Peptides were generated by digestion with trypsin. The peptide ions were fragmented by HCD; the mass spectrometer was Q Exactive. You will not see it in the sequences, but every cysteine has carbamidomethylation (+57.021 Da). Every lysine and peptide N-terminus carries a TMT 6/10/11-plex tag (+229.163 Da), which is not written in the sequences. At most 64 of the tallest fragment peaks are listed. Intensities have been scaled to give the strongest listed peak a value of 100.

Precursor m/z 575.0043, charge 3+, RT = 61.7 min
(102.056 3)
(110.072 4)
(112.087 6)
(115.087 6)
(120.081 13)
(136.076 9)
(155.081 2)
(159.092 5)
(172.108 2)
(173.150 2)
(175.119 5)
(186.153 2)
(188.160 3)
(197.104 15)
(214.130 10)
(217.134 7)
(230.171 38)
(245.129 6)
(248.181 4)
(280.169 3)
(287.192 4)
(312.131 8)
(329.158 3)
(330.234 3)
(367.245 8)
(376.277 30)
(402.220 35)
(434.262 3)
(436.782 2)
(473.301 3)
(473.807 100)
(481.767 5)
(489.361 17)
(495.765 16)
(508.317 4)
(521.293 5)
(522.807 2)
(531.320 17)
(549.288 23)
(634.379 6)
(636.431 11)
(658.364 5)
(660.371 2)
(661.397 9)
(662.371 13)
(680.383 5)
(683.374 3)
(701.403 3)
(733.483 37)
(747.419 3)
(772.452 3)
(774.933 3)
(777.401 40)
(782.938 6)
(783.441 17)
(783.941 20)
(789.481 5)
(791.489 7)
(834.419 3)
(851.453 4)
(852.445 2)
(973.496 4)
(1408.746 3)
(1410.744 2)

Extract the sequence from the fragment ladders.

A neutral mass of 1721.991 Da follows from the precursor at m/z 575.0043 with charge 3+.

With water plus a proton (19.018) as the starting point, the y ladder from the C-terminus reads:
y1 376.277: +357.259 = K(+229.16)
y2 489.361: +113.084 = L/I
y3 636.431: +147.070 = F
y4 733.483: +97.052 = P
Last y ion to whole peptide (MH+): 989.52 = an unassigned stretch

Take a proton (1.007) as the start and read the b series from the N-terminus:
b1 287.192: +286.185 = G with the terminal +229.16
b2 402.220: +115.028 = D
b3 549.288: +147.068 = F
b4 662.371: +113.083 = L/I
b5 777.401: +115.030 = a gap consistent with D
b6 834.419: +57.018 = G

From b 834.419, y 733.483 and the neutral mass: 156.10 = R

So far the sequence reads GDFL<gap 115.030>GRPFLK, with masses in place of the unread parts. Leu and Ile weigh the same, so both are written L.

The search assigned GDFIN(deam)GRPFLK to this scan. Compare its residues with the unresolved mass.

115.030 Da is N(deam), whose residues add up to 115.027.
Calculated mass 1721.987 Da; observed 1721.991 Da.

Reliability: 99%
Identified fragments:
mz,ion
473.807,y6++
777.401,b5
230.171,cleaved tag
733.483,y4
402.220,b2
376.277,y1
549.288,b3
531.320,y7++
489.361,y2
495.765,b7++
120.081,imm(F)
662.371,b4
636.431,y3
214.130,GR internal
661.397,y9++
367.245,y4++
217.134,PF-CO internal
634.379,a4
245.129,PF internal
112.087,imm(R-NH3)
521.293,a3
287.192,b1
973.496,b7-NH3
834.419,b6
329.158,N(deam)GR internal
522.807,y7-NH3++
436.782,y5-NH3++